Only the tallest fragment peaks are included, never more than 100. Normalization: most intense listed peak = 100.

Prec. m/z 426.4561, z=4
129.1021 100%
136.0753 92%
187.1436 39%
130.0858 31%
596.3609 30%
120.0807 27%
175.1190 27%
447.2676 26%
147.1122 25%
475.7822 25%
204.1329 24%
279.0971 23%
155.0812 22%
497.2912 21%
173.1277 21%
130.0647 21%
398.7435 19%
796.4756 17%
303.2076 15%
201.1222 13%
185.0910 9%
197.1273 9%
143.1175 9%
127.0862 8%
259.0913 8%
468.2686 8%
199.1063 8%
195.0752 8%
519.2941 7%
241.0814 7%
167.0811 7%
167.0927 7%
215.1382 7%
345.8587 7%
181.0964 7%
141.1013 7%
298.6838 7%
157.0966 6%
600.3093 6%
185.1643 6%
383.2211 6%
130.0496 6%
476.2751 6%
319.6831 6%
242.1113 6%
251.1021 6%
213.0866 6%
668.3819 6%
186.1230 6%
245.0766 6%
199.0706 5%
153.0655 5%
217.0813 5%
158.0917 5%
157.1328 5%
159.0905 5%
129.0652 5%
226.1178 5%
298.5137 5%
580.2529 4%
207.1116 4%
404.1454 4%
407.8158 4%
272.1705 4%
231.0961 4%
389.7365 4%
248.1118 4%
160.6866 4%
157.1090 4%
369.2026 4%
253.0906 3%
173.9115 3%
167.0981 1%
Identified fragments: 147.1122 = y1 +K, 497.2912 = y3 +H[+57.0215]R, 596.3609 = y4 +V, 298.6838 = y4++, 796.4756 = y6 +SI, 398.7435 = y6++, 447.2676 = y7++ +P, 298.5137 = y7+++, 475.7822 = y8++ +G, 519.2941 = y9++ +S, 259.0913 = b2 +EE, 129.1021 = y1-H2O, 130.0858 = y1-NH3, 389.7365 = y6-H2O++, 241.0814 = b2-H2O, 404.1454 = b3-H2O, 231.0961 = a2, 242.1113 = int. SGP, 136.0753 = imm(Y)
First choice: EEYDESGPSIVH[+57.0215]RK
Reliability: 75%
Neutral mass: 1701.795 Da

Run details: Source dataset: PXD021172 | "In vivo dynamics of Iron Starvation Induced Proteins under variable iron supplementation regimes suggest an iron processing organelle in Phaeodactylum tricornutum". The sample under study is from Phaeodactylum tricornutum. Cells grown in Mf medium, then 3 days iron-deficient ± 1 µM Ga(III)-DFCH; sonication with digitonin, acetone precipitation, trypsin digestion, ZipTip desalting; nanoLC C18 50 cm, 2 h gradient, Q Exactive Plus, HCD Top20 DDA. Sample conditions: material: cells. Enzymatic digestion was performed using trypsin. The peptides were measured on Q Exactive Plus.